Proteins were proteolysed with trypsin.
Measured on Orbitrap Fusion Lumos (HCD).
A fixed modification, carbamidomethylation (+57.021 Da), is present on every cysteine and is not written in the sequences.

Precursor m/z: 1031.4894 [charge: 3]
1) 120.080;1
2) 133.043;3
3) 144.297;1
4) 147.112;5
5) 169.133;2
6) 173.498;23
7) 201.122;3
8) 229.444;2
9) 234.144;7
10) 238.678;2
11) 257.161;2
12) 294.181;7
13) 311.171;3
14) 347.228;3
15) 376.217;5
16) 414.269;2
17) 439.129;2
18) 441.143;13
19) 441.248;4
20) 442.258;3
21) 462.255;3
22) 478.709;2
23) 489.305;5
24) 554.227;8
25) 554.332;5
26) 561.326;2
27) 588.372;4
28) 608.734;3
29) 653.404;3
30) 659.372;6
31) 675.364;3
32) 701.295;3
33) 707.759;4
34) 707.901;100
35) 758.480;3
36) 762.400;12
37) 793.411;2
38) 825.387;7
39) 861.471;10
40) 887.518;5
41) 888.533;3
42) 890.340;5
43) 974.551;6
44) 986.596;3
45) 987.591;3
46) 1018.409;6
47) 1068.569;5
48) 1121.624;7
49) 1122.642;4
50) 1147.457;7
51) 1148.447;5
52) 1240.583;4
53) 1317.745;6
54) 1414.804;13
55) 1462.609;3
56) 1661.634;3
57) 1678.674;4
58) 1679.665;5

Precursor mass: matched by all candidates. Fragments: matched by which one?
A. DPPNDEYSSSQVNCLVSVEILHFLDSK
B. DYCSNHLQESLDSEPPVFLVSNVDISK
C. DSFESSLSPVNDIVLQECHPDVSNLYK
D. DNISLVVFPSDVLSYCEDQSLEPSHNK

Chosen: B (DYCSNHLQESLDSEPPVFLVSNVDISK). Matched b and y ions by option: 3 for A, 20 for B, 1 for C and 1 for D.

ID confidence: high
What each peak is: {"147.112": "y1", "234.144": "y2", "347.228": "y3", "462.255": "y4", "561.326": "y5", "675.364": "y6", "762.400": "y7", "861.471": "y8", "974.551": "y9", "1121.624": "y10", "1317.745": "y12", "659.372": "y12++", "1414.804": "y13", "707.901": "y13++", "439.129": "b3", "890.340": "b7", "1018.409": "b8", "1147.457": "b9", "1462.609": "b12", "1678.674": "b14", "608.734": "b10-H2O++", "1661.634": "b14-NH3", "201.122": "internal SL", "294.181": "internal PPV", "441.248": "internal PPVF", "554.332": "internal PPVFL", "653.404": "internal PPVFLV", "120.080": "Imm-F", "133.043": "Imm-C(cam)", "1679.665": "b14 iso1"}
Further peaks fit a co-eluting peptide: LGGTIDDCELVEGLVLTQK [z=2] - y3 376.217, y4 489.305, y5 588.372, y7 758.480, y8 887.518